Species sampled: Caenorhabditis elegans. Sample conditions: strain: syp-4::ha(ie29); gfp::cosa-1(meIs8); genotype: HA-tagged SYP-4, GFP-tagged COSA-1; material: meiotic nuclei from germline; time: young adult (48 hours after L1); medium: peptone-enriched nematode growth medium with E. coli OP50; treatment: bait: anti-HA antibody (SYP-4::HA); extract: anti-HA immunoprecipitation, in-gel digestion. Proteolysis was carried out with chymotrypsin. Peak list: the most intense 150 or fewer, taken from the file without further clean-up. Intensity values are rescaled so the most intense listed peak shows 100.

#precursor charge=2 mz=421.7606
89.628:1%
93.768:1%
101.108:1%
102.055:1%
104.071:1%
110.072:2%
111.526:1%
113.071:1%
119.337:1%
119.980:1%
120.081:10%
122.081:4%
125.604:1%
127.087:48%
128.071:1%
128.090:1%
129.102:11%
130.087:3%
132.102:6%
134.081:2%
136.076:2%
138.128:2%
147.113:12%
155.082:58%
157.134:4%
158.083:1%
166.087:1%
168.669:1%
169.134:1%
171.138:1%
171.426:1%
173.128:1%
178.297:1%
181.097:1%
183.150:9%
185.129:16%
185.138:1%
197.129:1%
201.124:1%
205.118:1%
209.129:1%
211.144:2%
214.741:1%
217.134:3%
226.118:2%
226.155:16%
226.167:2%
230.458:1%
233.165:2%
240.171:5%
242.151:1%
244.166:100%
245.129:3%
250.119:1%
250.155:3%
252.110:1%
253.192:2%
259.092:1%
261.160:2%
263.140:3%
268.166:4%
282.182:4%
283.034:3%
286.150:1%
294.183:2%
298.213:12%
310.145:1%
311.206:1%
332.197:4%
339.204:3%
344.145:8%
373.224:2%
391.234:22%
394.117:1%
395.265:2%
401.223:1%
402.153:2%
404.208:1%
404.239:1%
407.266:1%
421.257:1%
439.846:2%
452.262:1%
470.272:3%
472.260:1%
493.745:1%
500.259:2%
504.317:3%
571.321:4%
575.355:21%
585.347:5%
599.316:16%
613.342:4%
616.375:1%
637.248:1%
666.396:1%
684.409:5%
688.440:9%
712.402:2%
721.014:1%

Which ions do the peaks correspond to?
y1: 147.113
y2: 244.166
y3: 391.234
y4: 504.317
y5: 575.355
y6: 688.440
b2: 155.082
b3: 268.166
b4: 339.204
y1-H2O: 129.102
y1-NH3: 130.087
y2-H2O: 226.155
y3-H2O: 373.224
b3-H2O: 250.155
a2: 127.087
a3: 240.171
a4: 311.206
internal IA-CO: 157.134
internal PI-CO: 183.150
internal IA: 185.129
internal PI: 211.144
internal FP-CO: 217.134
internal LF-CO: 233.165
internal FP: 245.129
internal LF: 261.160
internal PIA: 282.182
internal IAL: 298.213
internal ALF: 332.197
internal PIAL: 395.265
imm K: 101.108
imm F: 120.081
a2 iso1: 128.090

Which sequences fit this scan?
GPIALFPK
Est. probability: 99%
Alternative assignments: none close